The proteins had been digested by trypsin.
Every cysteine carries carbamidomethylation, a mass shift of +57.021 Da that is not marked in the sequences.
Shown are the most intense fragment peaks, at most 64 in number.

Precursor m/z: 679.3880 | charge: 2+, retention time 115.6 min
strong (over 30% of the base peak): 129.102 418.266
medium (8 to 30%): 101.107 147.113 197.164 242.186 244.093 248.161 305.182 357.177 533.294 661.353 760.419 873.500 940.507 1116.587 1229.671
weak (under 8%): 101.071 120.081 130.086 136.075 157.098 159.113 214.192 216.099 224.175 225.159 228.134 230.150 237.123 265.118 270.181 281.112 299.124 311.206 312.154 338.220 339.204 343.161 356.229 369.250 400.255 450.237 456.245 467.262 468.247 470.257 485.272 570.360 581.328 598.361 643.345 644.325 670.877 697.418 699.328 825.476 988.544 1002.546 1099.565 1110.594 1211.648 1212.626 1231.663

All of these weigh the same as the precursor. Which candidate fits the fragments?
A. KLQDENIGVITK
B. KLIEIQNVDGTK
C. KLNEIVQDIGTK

Answer: C
Looking at matched b and y ions, we get 10 for A, 8 for B and 19 for C.

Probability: 99%
Peak annotations:
101.071: immonium Q
101.107: a1
129.102: y1-H2O
130.086: y1-NH3
147.113: y1
214.192: a2
216.099: int. NE-CO
224.175: b2-H2O
225.159: b2-NH3
228.134: int. LN
230.150: y2-H2O
242.186: b2
244.093: int. NE
248.161: y2
305.182: y3
338.220: b3-H2O
339.204: b3-NH3
343.161: int. VQD
356.229: b3
357.177: int. LNE
400.255: y4-H2O
418.266: y4
456.245: int. NEIV
467.262: b4-H2O
468.247: b4-NH3
470.257: int. LNEI
485.272: b4
533.294: y5
570.360: a5
581.328: b5-NH3
598.361: b5
643.345: y6-H2O
644.325: y6-NH3
661.353: y6
670.877: precursor-NH3²⁺
697.418: b6
760.419: y7
825.476: b7
873.500: y8
940.507: b8
1002.546: y9
1099.565: y10-NH3
1116.587: y10
1211.648: b11
1212.626: y11-NH3
1229.671: y11